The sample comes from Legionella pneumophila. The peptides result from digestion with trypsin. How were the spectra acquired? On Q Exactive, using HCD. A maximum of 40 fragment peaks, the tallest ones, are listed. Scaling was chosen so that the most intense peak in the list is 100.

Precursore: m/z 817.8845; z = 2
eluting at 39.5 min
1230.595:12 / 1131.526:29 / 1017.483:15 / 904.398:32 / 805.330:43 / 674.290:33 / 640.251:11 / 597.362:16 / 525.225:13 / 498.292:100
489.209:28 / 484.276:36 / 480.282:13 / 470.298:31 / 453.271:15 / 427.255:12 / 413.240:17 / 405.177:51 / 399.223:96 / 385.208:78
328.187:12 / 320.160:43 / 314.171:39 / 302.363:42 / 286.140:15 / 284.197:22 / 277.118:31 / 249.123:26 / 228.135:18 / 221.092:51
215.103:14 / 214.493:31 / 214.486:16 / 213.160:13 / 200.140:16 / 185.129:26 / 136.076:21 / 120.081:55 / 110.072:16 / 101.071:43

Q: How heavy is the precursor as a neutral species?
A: 1633.754 Da, where the mass equals 2 times (m/z − 1.00728).

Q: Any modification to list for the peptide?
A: No, there is none to report.

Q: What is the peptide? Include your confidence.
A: FEQVNLVMGQHADF (near certain)

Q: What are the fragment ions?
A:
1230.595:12 y11+ / 1131.526:29 y10+ / 1017.483:15 y9+ / 904.398:32 y8+ / 805.330:43 y7+ / 674.290:33 y6+ / 640.251:11 ? / 597.362:16 ? / 525.225:13 ? / 498.292:100 ?
489.209:28 y4+ / 484.276:36 ? / 480.282:13 ? / 470.298:31 ? / 453.271:15 ? / 427.255:12 ? / 413.240:17 ? / 405.177:51 b3+ / 399.223:96 ? / 385.208:78 ?
328.187:12 ? / 320.160:43 ? / 314.171:39 ? / 302.363:42 ? / 286.140:15 ? / 284.197:22 ? / 277.118:31 b2+ / 249.123:26 a2+ / 228.135:18 ? / 221.092:51 ?
215.103:14 ? / 214.493:31 ? / 214.486:16 ? / 213.160:13 ? / 200.140:16 ? / 185.129:26 ? / 136.076:21 ? / 120.081:55 imm F / 110.072:16 imm H / 101.071:43 imm Q

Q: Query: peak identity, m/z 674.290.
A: You are looking at y6+ at m/z 674.290, which corresponds to the last 6 residues (GQHADF), charge 1+.

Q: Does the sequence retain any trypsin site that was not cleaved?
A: No site was missed.

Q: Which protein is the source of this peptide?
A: Major outer membrane protein (NCTC12000_03173, A0A378K8U5), residues 137 to 150 (not unique: other genes encoding it, 5).